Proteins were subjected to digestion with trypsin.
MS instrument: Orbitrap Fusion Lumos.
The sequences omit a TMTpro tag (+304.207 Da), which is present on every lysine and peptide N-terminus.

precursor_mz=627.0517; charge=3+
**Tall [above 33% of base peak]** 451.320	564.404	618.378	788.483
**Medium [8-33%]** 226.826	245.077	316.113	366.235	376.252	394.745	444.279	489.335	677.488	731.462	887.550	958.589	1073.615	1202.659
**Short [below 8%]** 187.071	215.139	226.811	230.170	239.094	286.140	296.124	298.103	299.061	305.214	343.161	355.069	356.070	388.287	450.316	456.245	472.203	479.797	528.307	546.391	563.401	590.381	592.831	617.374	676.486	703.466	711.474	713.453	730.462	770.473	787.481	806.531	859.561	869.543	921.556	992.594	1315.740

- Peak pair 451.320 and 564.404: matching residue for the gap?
  It works out to 113.084, which fits leucine or isoleucine (L/I) (residue mass 113.084).

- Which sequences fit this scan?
  1. AIELGVADEILK, 99%

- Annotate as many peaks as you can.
  AD internal at 187.071; DE internal at 245.077; VAD internal at 286.140; ADE-H2O internal at 298.103; whole tag at 305.214; ADE internal at 316.113; GVAD internal at 343.161; b1 at 376.252; y1 at 451.320; b2 at 489.335; y2-H2O at 546.391; y2 at 564.404; a3 at 590.381; b3 at 618.378; y3 at 677.488; a4 at 703.466; b4-H2O at 713.453; b4 at 731.462; b5-H2O at 770.473; b5 at 788.483; y4 at 806.531; a6 at 859.561; b6-H2O at 869.543; b6 at 887.550; y5 at 921.556; b7 at 958.589; y6 at 992.594; b8 at 1073.615; b9 at 1202.659; b10 at 1315.740

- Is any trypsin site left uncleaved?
  None.

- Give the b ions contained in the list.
  b1, b2, b3, b4, b5, b6, b7, b8, b9 and b10.

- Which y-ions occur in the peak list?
  y1, y2, y3, y4, y5 and y6.